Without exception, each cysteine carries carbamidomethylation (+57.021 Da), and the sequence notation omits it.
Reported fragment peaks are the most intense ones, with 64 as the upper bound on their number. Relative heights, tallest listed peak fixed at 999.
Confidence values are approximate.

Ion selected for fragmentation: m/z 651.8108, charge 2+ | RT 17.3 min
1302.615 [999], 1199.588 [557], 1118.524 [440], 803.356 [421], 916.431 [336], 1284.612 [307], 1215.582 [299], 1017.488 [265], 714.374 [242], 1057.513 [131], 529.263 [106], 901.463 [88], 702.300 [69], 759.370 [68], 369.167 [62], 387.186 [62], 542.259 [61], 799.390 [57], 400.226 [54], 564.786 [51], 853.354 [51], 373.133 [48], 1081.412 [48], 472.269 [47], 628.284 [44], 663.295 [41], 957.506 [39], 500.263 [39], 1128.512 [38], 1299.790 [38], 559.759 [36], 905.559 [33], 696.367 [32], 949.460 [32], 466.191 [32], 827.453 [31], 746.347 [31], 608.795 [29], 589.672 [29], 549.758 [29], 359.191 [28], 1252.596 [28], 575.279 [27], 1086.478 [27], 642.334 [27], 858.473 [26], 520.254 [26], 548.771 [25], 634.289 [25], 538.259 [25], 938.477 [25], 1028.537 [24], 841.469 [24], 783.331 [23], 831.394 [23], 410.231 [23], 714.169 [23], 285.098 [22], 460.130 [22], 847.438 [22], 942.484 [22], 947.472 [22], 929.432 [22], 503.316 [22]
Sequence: SPTTLTNDYYK
Chance of being right: 99%
Elemental formula: C58H87N13O21
Theoretical neutral mass: 1301.6139 Da
Mass error: -5.3 ppm
Cleavages seen: 6 of 10
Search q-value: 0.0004
From protein: Peroxidase (PDIGIT_LOCUS11317, A0A9W4ULI4)
Position in protein: 276-286
Protein's organism: Periconia digitata
Precursor neutral mass: 1301.607 Da
What each peak is:
359.191 → a4
369.167 → b4-H2O
387.186 → b4
472.269 → a5
500.263 → b5
559.759 → y9++
702.300 → y5
803.356 → y6
916.431 → y7
1017.488 → y8
1118.524 → y9
1215.582 → y10
1302.615 → precursor

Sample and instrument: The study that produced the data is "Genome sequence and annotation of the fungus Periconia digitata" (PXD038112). This sample is of Periconia digitata origin. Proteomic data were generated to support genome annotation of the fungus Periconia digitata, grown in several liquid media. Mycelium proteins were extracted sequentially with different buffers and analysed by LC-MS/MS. Recorded for this sample: strain: Y3 (CNCM I-4278); material: mycelium. Proteolytic enzyme: trypsin. MS instrument: timsTOF Pro.